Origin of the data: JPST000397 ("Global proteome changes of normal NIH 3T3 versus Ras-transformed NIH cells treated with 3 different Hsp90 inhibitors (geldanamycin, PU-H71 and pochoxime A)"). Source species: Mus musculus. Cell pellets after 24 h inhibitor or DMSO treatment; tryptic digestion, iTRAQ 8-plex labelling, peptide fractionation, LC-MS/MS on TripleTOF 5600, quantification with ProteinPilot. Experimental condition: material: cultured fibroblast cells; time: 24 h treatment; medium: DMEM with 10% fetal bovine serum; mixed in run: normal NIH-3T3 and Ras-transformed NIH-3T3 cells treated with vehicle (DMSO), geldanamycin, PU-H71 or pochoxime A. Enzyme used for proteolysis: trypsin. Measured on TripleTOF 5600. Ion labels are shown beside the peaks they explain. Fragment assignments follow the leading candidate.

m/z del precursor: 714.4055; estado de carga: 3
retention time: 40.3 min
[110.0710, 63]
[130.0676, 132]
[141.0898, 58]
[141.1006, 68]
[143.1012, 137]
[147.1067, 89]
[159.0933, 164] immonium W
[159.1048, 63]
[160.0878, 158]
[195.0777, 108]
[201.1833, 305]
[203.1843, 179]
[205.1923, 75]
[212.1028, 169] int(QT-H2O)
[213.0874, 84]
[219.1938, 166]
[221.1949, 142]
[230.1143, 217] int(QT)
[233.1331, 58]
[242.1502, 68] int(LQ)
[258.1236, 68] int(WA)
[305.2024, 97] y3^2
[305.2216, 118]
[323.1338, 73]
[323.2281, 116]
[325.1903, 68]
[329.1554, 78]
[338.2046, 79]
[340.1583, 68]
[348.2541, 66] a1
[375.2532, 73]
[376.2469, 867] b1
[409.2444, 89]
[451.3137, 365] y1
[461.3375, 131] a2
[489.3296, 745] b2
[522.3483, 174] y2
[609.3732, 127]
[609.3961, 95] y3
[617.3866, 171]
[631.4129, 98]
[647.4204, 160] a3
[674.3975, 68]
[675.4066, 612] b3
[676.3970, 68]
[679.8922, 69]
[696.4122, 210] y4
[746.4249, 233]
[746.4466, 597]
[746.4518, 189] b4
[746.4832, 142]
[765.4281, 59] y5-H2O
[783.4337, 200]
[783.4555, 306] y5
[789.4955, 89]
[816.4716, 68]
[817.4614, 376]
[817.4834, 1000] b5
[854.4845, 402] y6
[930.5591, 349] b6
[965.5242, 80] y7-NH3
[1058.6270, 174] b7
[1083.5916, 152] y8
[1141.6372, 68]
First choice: [+304.2054]-AIWAALQTQASSSAK[+304.2054] (secure)
Molecular formula: C81[13C]14H157N25[15N]2O28 | Monoisotopic mass: 2140.2102 Da | Mass error: -7.2 ppm | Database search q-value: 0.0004 | Precursor neutral mass: 2140.195 Da